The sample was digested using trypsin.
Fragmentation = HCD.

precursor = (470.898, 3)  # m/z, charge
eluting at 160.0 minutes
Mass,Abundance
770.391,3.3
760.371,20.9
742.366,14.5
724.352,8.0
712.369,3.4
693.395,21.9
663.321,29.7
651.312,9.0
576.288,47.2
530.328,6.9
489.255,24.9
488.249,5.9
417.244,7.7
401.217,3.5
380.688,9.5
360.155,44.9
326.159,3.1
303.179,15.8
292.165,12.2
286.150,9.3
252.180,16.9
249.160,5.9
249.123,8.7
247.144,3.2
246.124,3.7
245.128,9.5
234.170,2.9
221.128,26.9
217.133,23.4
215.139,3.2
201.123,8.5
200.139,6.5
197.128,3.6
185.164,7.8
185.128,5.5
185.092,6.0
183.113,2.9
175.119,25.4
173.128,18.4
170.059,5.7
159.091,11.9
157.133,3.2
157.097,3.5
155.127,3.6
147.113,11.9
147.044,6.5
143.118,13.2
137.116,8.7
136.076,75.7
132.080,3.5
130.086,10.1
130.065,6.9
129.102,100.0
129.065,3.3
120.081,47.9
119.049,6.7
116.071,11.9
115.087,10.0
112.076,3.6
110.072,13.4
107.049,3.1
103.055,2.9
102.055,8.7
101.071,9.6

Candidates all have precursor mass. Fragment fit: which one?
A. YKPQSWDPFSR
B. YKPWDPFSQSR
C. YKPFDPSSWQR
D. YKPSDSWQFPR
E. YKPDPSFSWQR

Option C: YKPFDPSSWQR. Matched b and y ions stand at 2 for A, 2 for B, 11 for C, 2 for D and 6 for E.

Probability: 0.99
Annotation:
- 136.076: imm Y
- 120.081: imm F
- 576.288: y4
- 360.155: internal PFD
- 663.321: y5
- 175.119: y1
- 489.255: y3
- 760.371: y6
- 303.179: y2
- 742.366: y6-H2O
- 292.165: b2
- 159.091: imm W
- 101.071: imm Q
- 380.688: y6(2+)
- 245.128: y3(2+)
- 286.150: y2-NH3
- 651.312: b5
- 185.092: internal PS
- 488.249: internal KPFD
- 157.097: internal PS-CO
- 326.159: b5(2+)